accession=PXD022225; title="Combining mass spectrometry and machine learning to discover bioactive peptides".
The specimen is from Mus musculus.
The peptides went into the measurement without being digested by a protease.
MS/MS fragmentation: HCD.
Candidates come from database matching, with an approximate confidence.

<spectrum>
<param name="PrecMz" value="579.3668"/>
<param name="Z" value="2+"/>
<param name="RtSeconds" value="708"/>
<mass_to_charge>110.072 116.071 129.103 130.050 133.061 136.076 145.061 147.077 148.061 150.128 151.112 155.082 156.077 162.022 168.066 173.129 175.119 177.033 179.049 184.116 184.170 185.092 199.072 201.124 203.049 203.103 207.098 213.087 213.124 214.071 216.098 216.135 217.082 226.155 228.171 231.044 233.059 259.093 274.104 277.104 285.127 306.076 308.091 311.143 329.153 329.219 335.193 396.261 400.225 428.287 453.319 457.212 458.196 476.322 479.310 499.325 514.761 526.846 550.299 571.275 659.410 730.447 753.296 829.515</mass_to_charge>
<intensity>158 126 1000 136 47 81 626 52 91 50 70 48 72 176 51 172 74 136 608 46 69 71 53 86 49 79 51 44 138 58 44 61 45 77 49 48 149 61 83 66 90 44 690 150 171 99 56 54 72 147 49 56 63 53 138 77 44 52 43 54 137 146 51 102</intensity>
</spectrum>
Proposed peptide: SLKVAPKVKTS (0.99)
Monoisotopic mass: 1156.7180 Da; Matched intensity: 17%; Bond coverage: 7 of 10; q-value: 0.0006; Observed mass: 1156.719 Da
Interpreted peaks: {"a2": 173.129, "b4": 428.287, "y7": 730.447, "y9^2": 479.310, "y6": 659.410, "y8": 829.515, "b3": 329.219, "b2": 201.124, "b5": 499.325, "y3": 335.193, "b9^2": 476.322, "b10^2": 526.846, "y2": 207.098}